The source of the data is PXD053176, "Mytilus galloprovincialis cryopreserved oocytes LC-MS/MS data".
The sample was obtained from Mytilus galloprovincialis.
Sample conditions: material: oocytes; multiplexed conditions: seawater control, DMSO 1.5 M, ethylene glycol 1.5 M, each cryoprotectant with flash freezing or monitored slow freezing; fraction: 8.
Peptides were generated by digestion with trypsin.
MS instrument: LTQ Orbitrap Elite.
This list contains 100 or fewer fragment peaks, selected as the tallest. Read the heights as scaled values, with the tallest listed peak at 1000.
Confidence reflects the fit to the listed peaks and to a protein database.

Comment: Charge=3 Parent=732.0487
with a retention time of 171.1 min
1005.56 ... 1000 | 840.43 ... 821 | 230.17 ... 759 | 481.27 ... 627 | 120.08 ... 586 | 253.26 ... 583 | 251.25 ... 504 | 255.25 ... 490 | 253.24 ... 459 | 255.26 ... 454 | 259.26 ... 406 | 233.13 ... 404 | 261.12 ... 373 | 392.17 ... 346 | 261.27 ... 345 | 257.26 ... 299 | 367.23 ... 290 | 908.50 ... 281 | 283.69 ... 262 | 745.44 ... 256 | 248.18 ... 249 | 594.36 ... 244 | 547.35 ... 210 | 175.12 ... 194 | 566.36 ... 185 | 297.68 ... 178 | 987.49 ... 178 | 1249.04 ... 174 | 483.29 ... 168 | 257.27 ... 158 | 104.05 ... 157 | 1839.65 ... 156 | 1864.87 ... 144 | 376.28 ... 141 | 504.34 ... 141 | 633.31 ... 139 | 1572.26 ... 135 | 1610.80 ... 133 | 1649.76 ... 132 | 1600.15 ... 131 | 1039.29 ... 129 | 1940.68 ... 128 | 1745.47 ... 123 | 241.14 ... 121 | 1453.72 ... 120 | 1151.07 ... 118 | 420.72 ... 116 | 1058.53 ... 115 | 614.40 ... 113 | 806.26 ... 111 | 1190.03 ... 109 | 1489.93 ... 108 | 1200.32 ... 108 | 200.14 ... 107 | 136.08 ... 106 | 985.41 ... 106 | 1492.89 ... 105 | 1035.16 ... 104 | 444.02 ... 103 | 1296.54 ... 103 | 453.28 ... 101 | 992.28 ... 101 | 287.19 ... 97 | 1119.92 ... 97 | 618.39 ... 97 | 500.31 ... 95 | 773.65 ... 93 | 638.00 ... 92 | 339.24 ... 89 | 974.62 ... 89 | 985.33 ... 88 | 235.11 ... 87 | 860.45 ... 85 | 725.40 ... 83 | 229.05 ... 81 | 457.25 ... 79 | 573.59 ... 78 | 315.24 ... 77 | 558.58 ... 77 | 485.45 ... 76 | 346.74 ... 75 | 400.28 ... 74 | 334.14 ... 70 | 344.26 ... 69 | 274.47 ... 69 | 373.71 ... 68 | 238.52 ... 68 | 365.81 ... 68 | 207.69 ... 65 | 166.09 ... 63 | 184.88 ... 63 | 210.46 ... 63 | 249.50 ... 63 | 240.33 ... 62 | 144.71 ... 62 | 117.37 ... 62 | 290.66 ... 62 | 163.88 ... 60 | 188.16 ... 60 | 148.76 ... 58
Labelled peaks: 175.12: y1; 614.40: y5; 745.44: y6; 908.50: y7; 1005.56: y8; 367.23: b1; 481.27: b2; 241.14: b2++; 594.36: b3; 297.68: b3++; 725.40: b4; 840.43: b5; 420.72: b5++; 987.49: b6; 1058.53: b7; 339.24: a1; 453.28: a2; 566.36: a3; 392.17: internal MPY; 633.31: internal PYMIQ; 104.05: Imm-M; 120.08: Imm-F; 136.08: Imm-Y; 230.17: intact tag
Proposed sequence: [+229.1629]-HNIMDFAMPYMIQVVR, probability 99%
PTMs: a TMT 6/10/11-plex tag on the N-terminus
Formula: C96[13C]4H157N24[15N]O24S3
Mass error: +6.5 ppm
Share of listed intensity explained: 39%
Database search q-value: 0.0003
Protein: Clathrin heavy chain (MGAL_10B026917, A0A8B6GYC9)
Position in protein: 1595-1610
Measured neutral mass: 2193.124 Da
Order taken from the database: I12-V15